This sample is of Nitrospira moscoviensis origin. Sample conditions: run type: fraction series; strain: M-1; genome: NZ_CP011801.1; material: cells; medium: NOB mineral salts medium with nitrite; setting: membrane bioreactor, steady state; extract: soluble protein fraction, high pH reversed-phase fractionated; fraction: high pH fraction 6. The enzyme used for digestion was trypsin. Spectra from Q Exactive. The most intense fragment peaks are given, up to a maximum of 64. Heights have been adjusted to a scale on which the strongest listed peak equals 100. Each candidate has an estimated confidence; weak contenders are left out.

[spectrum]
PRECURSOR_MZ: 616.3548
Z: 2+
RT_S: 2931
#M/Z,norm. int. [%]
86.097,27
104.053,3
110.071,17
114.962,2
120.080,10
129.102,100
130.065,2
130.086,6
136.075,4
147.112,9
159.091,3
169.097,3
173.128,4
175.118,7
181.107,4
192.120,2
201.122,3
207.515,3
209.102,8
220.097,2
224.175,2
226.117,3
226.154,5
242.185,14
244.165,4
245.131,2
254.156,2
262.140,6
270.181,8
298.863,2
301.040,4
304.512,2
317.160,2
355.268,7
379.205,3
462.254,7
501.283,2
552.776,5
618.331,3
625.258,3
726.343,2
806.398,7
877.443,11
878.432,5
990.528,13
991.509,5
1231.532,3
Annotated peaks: 147.112 = y(1) +K | 262.140 = y(2) +D | 462.254 = y(4) +SI | 618.331 = y(6) +GV | 806.398 = y(8) +GM | 877.443 = y(9) +A | 990.528 = y(10) +L | 242.185 = b(2) +LK | 355.268 = b(3) +L | 129.102 = y(1)-H2O | 130.086 = y(1)-NH3 | 224.175 = b(2)-H2O | 86.097 = imm(L/I) | 104.053 = imm(M)
Peptide: LKLAGMGVSIDK, 0.99
Mods: none
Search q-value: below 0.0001
Organism: Nitrospira moscoviensis
Observed mass: 1230.695 Da
Order not shown by the fragments: L1-K2, G5-M6, G7-V8, S9-I10